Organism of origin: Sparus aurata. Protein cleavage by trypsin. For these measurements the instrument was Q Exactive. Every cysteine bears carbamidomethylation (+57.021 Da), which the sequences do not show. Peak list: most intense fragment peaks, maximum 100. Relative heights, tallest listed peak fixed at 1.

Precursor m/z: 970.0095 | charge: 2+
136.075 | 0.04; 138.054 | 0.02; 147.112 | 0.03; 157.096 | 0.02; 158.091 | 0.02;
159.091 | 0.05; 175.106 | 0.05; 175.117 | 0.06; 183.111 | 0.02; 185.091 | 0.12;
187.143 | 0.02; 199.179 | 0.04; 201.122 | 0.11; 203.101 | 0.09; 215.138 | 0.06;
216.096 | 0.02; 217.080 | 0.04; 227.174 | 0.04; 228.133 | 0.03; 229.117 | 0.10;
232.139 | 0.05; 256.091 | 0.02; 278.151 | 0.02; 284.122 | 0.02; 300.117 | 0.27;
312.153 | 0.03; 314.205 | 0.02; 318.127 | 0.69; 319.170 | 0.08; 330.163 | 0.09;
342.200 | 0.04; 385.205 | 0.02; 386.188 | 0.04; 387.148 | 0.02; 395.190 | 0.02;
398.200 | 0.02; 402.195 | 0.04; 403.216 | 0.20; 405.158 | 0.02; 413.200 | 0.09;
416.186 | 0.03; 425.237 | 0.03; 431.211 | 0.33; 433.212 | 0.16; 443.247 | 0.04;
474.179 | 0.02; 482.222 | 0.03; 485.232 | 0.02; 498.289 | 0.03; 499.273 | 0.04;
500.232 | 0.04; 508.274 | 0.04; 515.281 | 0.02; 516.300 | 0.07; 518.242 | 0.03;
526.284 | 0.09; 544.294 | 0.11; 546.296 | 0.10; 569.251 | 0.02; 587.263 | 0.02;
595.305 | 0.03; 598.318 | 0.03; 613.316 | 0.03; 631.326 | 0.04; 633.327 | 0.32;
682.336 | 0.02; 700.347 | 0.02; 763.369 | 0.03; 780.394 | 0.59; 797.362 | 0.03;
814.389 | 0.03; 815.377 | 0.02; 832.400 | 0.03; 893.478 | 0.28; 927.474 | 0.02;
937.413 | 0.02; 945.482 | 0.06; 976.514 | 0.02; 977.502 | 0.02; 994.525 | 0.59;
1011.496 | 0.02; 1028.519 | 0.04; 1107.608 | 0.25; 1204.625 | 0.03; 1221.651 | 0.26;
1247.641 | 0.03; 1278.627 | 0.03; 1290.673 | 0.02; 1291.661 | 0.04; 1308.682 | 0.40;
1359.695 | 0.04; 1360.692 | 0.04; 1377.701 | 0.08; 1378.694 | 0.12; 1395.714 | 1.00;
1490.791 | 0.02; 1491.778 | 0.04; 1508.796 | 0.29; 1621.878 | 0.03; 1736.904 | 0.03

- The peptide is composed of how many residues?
  Peptide length = 18 residues.

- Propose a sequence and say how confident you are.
  TTDLLSSNLTIFSLNSGR
Certainty: 99%

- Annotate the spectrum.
  1395.71 y13
318.13 b3
780.39 y7
994.53 y9
1308.68 y12
431.21 b4
633.33 y6
1508.80 y14
893.48 y8
300.12 b3-H2O
1221.65 y11
1107.61 y10
403.22 a4
433.21 y4
1378.69 y13-NH3
185.09 b2-H2O
201.12 int. LS
544.29 b5
229.12 int. DL
546.30 y5
413.20 b4-H2O
203.10 b2
526.28 b5-H2O
330.16 int. TDL
1377.70 y13-H2O
319.17 y3
516.30 a5
945.48 b9
215.14 int. LT
175.12 y1
175.11 a2
232.14 y2
342.20 int. DLL
227.17 int. LL
1291.66 y12-NH3
443.25 int. TDLL
1491.78 y14-NH3
402.20 int. LSSN
631.33 b6
199.18 int. LL-CO
217.08 int. TD
1028.52 b10-H2O
763.37 y7-NH3
613.32 b6-H2O
228.13 int. NL
1736.90 y16
416.19 y4-NH3
1621.88 y15
814.39 b8-H2O
312.15 int. TDL-H2O
832.40 b8
1204.63 y11-NH3
927.47 b9-H2O
815.38 b8-NH3
1490.79 y14-H2O
700.35 b7-H2O
1290.67 y12-H2O
976.51 y9-H2O
187.14 int. LT-CO
158.09 y1-NH3
183.11 int. LS-H2O
314.21 int. LLS
977.50 y9-NH3

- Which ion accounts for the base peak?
  At m/z 1395.714 the ion is y13, which denotes the last 13 residues (SSNLTIFSLNSGR), charge 1+.

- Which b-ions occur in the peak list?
  b2, b3, b4, b5, b6, b8 and b9.

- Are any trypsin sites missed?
  None.